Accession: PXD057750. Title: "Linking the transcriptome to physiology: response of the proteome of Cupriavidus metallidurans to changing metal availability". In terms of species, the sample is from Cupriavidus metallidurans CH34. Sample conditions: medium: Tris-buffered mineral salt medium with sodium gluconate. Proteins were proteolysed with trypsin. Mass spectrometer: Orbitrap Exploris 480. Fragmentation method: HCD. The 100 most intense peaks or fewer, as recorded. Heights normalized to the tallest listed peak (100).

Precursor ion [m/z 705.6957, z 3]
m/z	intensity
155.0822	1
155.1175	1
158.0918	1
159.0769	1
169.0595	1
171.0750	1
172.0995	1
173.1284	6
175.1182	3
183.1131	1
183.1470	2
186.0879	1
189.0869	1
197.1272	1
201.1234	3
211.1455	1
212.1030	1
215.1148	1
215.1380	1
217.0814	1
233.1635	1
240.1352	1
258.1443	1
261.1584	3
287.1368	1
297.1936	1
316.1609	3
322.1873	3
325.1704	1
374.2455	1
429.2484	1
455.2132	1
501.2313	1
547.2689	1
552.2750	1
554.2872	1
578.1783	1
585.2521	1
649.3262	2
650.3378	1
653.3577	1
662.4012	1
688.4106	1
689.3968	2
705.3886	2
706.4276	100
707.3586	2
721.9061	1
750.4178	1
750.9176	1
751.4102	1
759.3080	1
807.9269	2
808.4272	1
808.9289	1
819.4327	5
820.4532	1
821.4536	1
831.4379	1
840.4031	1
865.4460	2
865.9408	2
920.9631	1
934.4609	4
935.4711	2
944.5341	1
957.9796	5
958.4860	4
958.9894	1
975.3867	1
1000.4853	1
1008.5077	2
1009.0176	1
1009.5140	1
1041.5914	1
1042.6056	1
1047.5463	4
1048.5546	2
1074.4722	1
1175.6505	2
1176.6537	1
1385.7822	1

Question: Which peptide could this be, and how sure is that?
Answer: VTGQDDGGPIKLDLGPTEFR (prob. 99%)

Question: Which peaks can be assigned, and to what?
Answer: 155.0822 internal-GP, 158.0918 y1-NH3, 159.0769 internal-TG, 173.1284 a2, 175.1182 y1, 183.1131 b2-H2O, 186.0879 internal-GQ, 201.1234 b2, 211.1455 internal-PI, 212.1030 internal-GGP, 240.1352 b3-H2O, 258.1443 b3, 287.1368 internal-TGQ, 316.1609 y5-H2O(2+), 322.1873 y2, 325.1704 y5(2+), 501.2313 b5, 552.2750 y4, 649.3262 y5, 721.9061 y13(2+), 750.4178 y14(2+), 750.9176 y14(2+) 13C, 807.9269 y15(2+), 808.4272 y15(2+) 13C, 808.9289 y15(2+) 13C2, 819.4327 y7, 865.4460 y16(2+), 865.9408 y16(2+) 13C, 920.9631 y17-NH3(2+), 934.4609 y8, 935.4711 y8 13C, 957.9796 y18(2+), 958.4860 y18(2+) 13C, 958.9894 y18(2+) 13C2, 1008.5077 y19(2+), 1009.0176 y19(2+) 13C, 1009.5140 y19(2+) 13C2, 1047.5463 y9, 1048.5546 y9 13C, 1175.6505 y10, 1176.6537 y10 13C, 1385.7822 y12